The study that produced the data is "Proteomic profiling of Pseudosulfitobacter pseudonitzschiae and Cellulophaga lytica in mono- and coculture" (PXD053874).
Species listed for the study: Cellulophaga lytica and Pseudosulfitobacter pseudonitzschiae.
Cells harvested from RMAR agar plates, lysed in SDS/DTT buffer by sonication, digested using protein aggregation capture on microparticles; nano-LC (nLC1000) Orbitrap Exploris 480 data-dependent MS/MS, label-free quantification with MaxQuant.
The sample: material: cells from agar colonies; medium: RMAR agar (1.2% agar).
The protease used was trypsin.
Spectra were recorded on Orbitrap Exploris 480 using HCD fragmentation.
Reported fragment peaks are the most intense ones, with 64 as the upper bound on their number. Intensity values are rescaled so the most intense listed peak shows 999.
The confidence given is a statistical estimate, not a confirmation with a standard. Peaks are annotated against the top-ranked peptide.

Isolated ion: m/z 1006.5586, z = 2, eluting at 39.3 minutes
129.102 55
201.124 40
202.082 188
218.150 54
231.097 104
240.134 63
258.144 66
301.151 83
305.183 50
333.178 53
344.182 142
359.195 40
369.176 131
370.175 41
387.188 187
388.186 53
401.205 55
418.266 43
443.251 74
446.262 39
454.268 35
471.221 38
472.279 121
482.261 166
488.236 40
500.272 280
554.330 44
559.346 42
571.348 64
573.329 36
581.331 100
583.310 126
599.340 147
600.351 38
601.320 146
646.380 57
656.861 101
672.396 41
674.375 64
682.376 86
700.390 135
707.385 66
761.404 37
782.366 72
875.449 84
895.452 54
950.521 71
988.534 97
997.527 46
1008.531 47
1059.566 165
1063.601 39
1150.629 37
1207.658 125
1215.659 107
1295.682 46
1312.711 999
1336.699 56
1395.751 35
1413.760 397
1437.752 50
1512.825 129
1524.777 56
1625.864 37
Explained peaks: 1312.711 -> y13, 1413.760 -> y14, 500.272 -> b5, 387.188 -> b4, 482.261 -> b5-18, 1059.566 -> y10, 599.340 -> b6, 344.182 -> TEL internal, 700.390 -> b7, 369.176 -> b4-18, 1512.825 -> y15, 472.279 -> a5, 1215.659 -> y12, 231.097 -> TE internal, 656.861 -> y13^2, 581.331 -> b6-18, 988.534 -> y9, 682.376 -> b7-18, 875.449 -> y8, 443.251 -> VTEL internal, 707.385 -> y14^2, 258.144 -> b3, 571.348 -> a6, 240.134 -> b3-18, 646.380 -> y6, 129.102 -> a2, 218.150 -> y2, 305.183 -> y3, 1295.682 -> y13-17, 418.266 -> y4, 672.396 -> a7, 201.124 -> y2-17, 359.195 -> a4, 761.404 -> y7, 1395.751 -> y14-18
First choice: GVTELVTPGVALNDDILSAK
Posterior probability: 0.90
Runners-up: n/a
Mods: none; Calculated mass: 2011.0837 Da; Mass error: +9.4 ppm; Observed mass: 2011.103 Da; Residues the ladder does not order: G1-T3, G9-V10, D15-I16, A19-K20
Probably co-isolated: SNVSTSTEGSLYIDLIDAK, charge 2, m/z 1007.01; its peaks: 202.082 -> b2, 301.151 -> b3, 333.178 -> y3, 388.186 -> b4, 446.262 -> y4, 559.346 -> y5, 674.375 -> y6, 950.521 -> y8, 1063.601 -> y9, 1207.658 -> y11, 1336.699 -> y12, 1437.752 -> y13, 1524.777 -> y14